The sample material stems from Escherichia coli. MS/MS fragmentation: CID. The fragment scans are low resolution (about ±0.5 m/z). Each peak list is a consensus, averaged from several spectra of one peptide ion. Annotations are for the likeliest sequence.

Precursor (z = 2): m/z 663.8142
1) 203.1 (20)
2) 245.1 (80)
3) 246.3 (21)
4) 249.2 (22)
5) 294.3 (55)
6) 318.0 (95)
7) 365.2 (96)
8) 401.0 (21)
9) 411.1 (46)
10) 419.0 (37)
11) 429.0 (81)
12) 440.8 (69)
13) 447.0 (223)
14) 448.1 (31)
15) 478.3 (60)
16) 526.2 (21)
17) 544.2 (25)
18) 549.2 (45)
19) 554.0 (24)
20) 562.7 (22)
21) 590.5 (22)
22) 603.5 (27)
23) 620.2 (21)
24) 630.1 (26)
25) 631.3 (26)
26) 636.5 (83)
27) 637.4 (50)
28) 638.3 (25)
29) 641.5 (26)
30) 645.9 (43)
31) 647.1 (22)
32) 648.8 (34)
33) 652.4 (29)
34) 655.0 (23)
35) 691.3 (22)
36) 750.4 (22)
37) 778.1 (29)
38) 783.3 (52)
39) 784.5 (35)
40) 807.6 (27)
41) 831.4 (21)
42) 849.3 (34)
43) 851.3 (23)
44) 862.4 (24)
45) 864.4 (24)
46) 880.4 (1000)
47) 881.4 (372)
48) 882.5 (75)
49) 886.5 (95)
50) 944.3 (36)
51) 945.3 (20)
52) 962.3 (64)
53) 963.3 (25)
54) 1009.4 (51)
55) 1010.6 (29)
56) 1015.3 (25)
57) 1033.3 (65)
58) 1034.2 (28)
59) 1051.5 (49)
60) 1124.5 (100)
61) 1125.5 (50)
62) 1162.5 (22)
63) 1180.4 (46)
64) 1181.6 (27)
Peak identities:
- y3 +AFK, 365.2
- y4 +L, 478.3
- y5 +A, 549.2
- y7 +FS, 783.3
- y8 +P, 880.4
- y9 +E, 1009.4
- y10 +D, 1124.5
- y10++, 562.7
- y11++ +D, 620.2
- b2 +SD, 203.1
- b3 +D, 318.0
- b4 +E, 447.0
- b5 +P, 544.2
- b6 +F, 691.3
- b7 +S, 778.1
- b8 +A, 849.3
- b9 +L, 962.3
- b10 +A, 1033.3
- b11 +F, 1180.4
- y8-H2O, 862.4
- b4-H2O, 429.0
- b5-H2O, 526.2
- b9-H2O, 944.3
- b10-H2O, 1015.3
- b11-H2O, 1162.5
- a4, 419.0
- b4 M+1, 448.1
- y8 M+1, 881.4
- b9-H2O M+1, 945.3
- b9 M+1, 963.3
- y9 M+1, 1010.6
- b10 M+1, 1034.2
- y10 M+1, 1125.5
- b11 M+1, 1181.6
Putative IDs: {"SDDEPFSALAFK": "99%"}
Molecular formula: C60H87N13O21; Calculated mass: 1325.6139 Da; Share of listed intensity explained: 72%